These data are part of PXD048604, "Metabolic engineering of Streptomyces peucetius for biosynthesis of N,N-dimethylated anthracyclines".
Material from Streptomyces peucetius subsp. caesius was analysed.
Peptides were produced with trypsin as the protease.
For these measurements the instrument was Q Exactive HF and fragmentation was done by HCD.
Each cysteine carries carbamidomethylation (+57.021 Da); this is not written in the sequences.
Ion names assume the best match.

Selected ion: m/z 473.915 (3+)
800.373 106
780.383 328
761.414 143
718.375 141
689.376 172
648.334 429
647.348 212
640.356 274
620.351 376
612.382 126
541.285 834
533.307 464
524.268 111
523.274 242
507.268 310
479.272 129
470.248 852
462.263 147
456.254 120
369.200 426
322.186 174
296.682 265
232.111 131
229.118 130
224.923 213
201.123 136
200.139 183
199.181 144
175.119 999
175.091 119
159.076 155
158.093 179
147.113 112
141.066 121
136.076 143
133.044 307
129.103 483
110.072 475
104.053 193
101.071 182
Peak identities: 101.07 is a2 | 110.07 is imm H | 133.04 is imm C(cam) | 141.07 is internal TG-18 | 158.09 is y1-17 | 159.08 is internal TG | 175.12 is y1 | 369.20 is y3 | 470.25 is y4 | 479.27 is a5 | 507.27 is b5 | 523.27 is y5-18 | 524.27 is internal HLLC | 541.29 is y5 | 620.35 is b6 | 640.36 is y6 | 780.38 is b7
Ranking:
1. GAQHLLCVATGHR: 0.99
Mods: only the fixed ones
Share of listed intensity explained: 58%
Backbone bonds with an ion: 7 of 12
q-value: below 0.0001
Protein: ROK family protein (OGH68_04140, A0ABY6I177)
Residues: 217-229